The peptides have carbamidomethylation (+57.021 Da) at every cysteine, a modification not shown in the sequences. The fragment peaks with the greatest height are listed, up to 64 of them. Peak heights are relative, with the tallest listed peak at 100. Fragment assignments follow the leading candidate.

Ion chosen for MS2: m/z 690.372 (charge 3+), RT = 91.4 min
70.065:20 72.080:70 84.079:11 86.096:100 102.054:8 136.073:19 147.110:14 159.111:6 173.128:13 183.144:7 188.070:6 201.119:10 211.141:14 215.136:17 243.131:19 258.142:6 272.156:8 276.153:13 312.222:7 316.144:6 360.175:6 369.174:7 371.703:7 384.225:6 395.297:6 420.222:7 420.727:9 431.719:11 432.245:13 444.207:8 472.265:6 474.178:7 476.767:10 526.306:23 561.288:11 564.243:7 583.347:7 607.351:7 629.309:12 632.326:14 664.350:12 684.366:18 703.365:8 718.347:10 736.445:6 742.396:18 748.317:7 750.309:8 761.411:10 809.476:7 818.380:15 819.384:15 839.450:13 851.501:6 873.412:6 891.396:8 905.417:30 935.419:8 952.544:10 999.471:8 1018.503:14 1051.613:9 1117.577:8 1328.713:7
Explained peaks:
147.110: y1
276.153: y2
432.245: y4
561.288: y5
632.326: y6
703.365: y7
818.380: y8
905.417: y9
1018.503: y10
1117.577: y11
664.350: y13²⁺
243.131: b2
629.309: b6
742.396: b7
839.450: b8
952.544: b9
1051.613: b10
258.142: y2-H2O
444.207: y9-H2O²⁺
215.136: a2
684.366: precursor-H2O³⁺
70.065: imm. P
72.080: imm. V
86.096: imm. L/I
102.054: imm. E
819.384: y8 13C
Top candidate: IESVAELPLVISDAAEGVEK
Confidence: 99%
Modifications: none; Chemical formula: C91H153N21O33; Calculated mass: 2068.0940 Da; Explained intensity: 60%; Cleavages seen: 14 of 19; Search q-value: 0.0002; Protein: 60S ribosomal protein L4 (L484_003849, W9S2S7); Position in protein: 150-169; Order not shown by the fragments: I1-E2, S3-E6, G17-V18

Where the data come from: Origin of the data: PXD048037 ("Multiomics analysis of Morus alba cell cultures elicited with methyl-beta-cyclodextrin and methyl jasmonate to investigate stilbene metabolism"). The sample derives from Morus alba. Sample details: material: suspension culture cells; extract: total protein, phenol extraction, tryptic digest. The protease used was trypsin. Instrument: 6550 iFunnel Q-TOF LC/MS, CID.